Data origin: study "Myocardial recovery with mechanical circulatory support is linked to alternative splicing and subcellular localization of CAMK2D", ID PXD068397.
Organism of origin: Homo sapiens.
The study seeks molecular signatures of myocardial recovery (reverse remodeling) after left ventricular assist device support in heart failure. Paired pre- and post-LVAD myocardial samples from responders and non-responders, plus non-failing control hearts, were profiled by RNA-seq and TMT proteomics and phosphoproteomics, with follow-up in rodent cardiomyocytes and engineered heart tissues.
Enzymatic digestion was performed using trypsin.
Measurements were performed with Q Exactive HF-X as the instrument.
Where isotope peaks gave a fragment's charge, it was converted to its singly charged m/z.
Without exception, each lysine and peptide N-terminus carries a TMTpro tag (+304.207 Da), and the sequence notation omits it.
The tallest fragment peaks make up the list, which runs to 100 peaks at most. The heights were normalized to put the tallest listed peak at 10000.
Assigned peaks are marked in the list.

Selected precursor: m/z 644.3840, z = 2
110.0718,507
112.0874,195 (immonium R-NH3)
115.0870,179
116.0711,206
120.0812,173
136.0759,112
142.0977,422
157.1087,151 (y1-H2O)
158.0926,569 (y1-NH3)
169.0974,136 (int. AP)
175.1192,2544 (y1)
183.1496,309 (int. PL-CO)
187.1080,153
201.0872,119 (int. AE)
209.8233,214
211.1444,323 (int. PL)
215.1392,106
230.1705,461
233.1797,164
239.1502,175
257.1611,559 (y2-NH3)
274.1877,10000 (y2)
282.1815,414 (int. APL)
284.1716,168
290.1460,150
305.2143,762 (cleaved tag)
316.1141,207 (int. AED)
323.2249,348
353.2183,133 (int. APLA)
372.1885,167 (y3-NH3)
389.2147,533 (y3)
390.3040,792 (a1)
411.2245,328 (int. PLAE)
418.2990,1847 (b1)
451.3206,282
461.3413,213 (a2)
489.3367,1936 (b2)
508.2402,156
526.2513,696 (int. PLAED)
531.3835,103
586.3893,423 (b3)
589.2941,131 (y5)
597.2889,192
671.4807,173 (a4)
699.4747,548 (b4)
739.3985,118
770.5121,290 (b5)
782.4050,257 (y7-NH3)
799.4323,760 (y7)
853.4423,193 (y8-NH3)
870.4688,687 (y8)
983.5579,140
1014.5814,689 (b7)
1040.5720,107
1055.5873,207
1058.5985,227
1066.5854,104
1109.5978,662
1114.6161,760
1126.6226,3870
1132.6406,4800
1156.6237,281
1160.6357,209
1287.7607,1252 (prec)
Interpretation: LAPLAEDVR
Confidence: 99%
Close rivals: -
Elemental formula: C51[13C]7H99N13[15N]2O17
Monoisotopic mass: 1286.7519 Da
Error: +1.2 ppm
Matched intensity: 64%
Cleavages seen: 8 of 8
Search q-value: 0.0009
Species: Homo sapiens
Neutral mass: 1286.753 Da